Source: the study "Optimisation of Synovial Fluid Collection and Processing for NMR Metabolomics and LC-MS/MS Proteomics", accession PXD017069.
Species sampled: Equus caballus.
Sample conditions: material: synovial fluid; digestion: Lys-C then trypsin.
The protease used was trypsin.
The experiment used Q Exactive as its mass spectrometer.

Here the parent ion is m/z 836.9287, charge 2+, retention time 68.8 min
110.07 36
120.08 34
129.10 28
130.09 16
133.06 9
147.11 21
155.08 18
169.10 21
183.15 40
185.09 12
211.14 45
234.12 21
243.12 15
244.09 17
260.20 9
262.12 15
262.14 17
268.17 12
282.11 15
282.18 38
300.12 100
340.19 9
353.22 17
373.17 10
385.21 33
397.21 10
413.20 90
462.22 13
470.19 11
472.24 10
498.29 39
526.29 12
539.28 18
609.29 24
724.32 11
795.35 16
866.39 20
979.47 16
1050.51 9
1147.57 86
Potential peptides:
1. LPSDLPALAADFAEDK	99%
Modifications: none | Monoisotopic mass: 1671.8356 Da | Precursor mass error: +4.3 ppm | Intensity explained: 82% | From protein: Albumin (ALB, P35747) | Position in protein: 321-336 | Species: Equus caballus | Neutral mass: 1671.843 Da | Peptide ends: one end was not made by the enzyme
Labelled peaks:
F immonium	120.08
y1-18	129.10
y1-17	130.09
y1	147.11
int. PA	169.10
a2	183.15
int. PS	185.09
b2	211.14
y2	262.14
int. PSD-18	282.11
int. LPA	282.18
int. PSD	300.12
int. PALA	353.22
y3-18	373.17
a4	385.21
int. DLPA	397.21
b4	413.20
y4	462.22
a5	498.29
b5	526.29
int. PALAAD	539.28
y5	609.29
y6	724.32
y7	795.35
y8	866.39
y9	979.47
y10	1050.51
y11	1147.57